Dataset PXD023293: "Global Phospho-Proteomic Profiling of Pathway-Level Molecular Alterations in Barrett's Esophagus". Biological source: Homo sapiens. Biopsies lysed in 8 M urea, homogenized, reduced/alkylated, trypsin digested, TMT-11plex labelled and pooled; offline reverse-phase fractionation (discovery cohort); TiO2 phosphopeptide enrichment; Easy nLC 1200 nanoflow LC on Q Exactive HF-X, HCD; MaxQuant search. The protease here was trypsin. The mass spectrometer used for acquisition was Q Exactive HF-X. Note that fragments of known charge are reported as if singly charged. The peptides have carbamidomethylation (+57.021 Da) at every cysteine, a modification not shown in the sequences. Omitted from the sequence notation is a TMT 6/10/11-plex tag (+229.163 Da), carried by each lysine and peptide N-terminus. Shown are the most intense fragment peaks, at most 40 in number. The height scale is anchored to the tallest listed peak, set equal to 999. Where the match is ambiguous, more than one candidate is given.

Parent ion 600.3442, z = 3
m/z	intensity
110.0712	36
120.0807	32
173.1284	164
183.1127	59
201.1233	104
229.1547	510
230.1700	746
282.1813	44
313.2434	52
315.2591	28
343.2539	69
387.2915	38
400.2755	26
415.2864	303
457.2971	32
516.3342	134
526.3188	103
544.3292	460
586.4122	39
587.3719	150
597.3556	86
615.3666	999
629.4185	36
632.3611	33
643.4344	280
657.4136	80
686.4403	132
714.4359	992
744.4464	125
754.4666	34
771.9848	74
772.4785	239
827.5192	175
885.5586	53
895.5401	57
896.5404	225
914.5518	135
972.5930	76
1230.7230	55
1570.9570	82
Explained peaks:
632.36 b4
110.07 H immonium
120.08 F immonium
230.17 cleaved tag
Sequence: FAPSPTGFLHLGGLR
Confidence in the match: 0.60
Close rivals: none close
Measured neutral mass: 1798.011 Da